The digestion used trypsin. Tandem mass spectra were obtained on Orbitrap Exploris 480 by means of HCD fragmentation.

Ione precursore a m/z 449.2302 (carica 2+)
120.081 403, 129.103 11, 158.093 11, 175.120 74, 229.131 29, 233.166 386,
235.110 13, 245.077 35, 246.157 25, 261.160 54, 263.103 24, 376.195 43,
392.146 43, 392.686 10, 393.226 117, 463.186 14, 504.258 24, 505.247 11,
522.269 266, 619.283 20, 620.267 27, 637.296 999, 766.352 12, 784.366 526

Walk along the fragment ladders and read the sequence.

Precursor m/z 449.2302 at 2+ works out to 896.446 Da neutral mass.

The y-ion series, read from the C-terminus, with a start of 19.018 (water plus a proton):
y1 175.120: +156.102 = R
y2 246.157: +71.037 = A
y3 393.226: +147.069 = F
y4 522.269: +129.043 = E
y5 637.296: +115.027 = D
y6 784.366: +147.070 = F
From the last y ion to the whole peptide (MH+): 113.09 = L/I

Match: LFDEFAR, calculated mass 896.439 Da. Telling L from I takes more than these masses.

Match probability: 99%
Identified fragments:
637.296: y_5
784.366: y_6
120.081: imm. F
233.166: a_2
522.269: y_4
393.226: y_3
175.120: y_1
261.160: b_2
392.146: int FDE
245.077: int DE
229.131: y_2-NH3
620.267: y_5-NH3
246.157: y_2
263.103: int FD
504.258: y_4-H2O
619.283: y_5-H2O
463.186: int DEFA
235.110: int FD-CO
766.352: y_6-H2O
505.247: y_4-NH3
158.093: y_1-NH3
392.686: y_6++